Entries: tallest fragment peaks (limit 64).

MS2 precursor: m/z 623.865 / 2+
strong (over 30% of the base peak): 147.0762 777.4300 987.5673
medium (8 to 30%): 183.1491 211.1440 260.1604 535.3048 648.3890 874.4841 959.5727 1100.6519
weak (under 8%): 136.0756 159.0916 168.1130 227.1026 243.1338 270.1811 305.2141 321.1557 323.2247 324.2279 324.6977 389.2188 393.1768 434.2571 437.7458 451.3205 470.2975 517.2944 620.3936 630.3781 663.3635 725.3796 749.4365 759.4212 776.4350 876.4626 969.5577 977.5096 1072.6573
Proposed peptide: (+304.21)-ETLEPLIQ
Estimated probability: 99%
Other possibilities: -
Elemental formula: C50[13C]7H96N10[15N]2O18
Calculated mass: 1245.7141 Da
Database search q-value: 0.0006
Protein match: Unconventional myosin-Va (Myo5a, Q99104)
Species: Mus musculus
Precursor neutral mass: 1245.715 Da
Termini: one end was not made by the enzyme
Order taken from the database: none
Assigned peaks:
- y1, 147.08
- y2, 260.16
- y4, 470.30
- b1, 434.26
- b2, 535.30
- b3, 648.39
- b4, 777.43
- b5, 874.48
- b6, 987.57
- b7, 1100.65
- y2-17, 243.13
- b2-18, 517.29
- b3-18, 630.38
- b4-18, 759.42
- b6-18, 969.56
- a3, 620.39
- a4, 749.44
- a6, 959.57
- a7, 1072.66
- int PL-28, 183.15
- int PL, 211.14
- int EP, 227.10
- int PLI, 324.23
- intact tag, 305.21

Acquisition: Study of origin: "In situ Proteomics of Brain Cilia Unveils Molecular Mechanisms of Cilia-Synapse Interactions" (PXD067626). This sample is of Mus musculus origin. The sample: extract: streptavidin-enriched biotinylated proteins; fraction: fraction 3. Digestion was done with trypsin. Tandem mass spectra were obtained by HCD.